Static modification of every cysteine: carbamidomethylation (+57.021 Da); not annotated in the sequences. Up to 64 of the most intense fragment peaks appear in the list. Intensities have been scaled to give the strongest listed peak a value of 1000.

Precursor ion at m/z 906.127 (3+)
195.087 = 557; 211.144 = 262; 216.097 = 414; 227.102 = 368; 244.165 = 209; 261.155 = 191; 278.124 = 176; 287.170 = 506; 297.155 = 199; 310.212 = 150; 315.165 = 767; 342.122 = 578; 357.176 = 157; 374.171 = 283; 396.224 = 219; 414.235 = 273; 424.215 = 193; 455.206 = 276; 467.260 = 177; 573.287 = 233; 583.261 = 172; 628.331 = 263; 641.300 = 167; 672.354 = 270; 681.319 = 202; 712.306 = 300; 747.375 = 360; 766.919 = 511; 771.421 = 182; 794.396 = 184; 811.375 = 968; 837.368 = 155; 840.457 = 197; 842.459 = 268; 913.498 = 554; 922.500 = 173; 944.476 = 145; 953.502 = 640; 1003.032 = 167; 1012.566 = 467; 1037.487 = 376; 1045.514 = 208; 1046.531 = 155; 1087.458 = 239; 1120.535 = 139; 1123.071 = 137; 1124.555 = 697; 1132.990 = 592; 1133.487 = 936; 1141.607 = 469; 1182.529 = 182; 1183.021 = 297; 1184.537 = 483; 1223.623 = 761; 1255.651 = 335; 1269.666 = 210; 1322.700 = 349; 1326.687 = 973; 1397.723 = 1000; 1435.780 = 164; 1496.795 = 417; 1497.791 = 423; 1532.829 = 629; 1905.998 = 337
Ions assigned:
  261.16 y2+
  424.22 y3+
  681.32 y5+
  794.40 y6+
  922.50 y7+
  1124.56 y9+
  1223.62 y10+
  1322.70 y11+
  1435.78 y12+
  1532.83 y13+
  766.92 y13++
  840.46 y14++
  1906.00 y16+
  953.50 y16++
  1003.03 y17++
  195.09 b2+
  342.12 b3+
  455.21 b4+
  583.26 b5+
  712.31 b6+
  811.38 b7+
  1184.54 b10+
  641.30 b11++
  747.38 b13++
  1123.07 y19-NH3++
  278.12 b3-CH4SO+
  1120.54 b10-CH4SO+
  211.14 internal PL
  227.10 internal PE
  310.21 internal PLV
  357.18 internal QEV
  374.17 internal PEF
Proposed peptide: GHM(ox)IQEVPEFPLVVSDKIQEYNK (0.99)
Mods: oxidation on M3
Molecular formula: C122H190N30O38S
Bonds covered: 17 of 22
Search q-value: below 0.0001
From protein: Large ribosomal subunit protein uL4 C-terminal domain-containing protein (100114585, A0A7M7G9F4)
Neutral mass: 2715.359 Da
Residues whose order the peaks leave open: G1-H2, P8-E9, S15-D16, Q19-E20, N22-K23
Probably mixed in: SAGVVAGQEVAAVVAEEPK (2+), giving b3+ 216.10, y2+ 244.17, b4+ 315.17, b5+ 414.24, y5+ 573.29, y6+ 672.35, y7+ 771.42, y8+ 842.46, y9+ 913.50, y10+ 1012.57, y11+ 1141.61, y12+ 1269.67, y13+ 1326.69, y14+ 1397.72, y15+ 1496.80

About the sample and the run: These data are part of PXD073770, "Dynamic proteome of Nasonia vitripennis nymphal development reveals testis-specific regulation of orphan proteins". Sample origin: Nasonia vitripennis. Protease for the digest: trypsin. Source instrument: Q Exactive HF.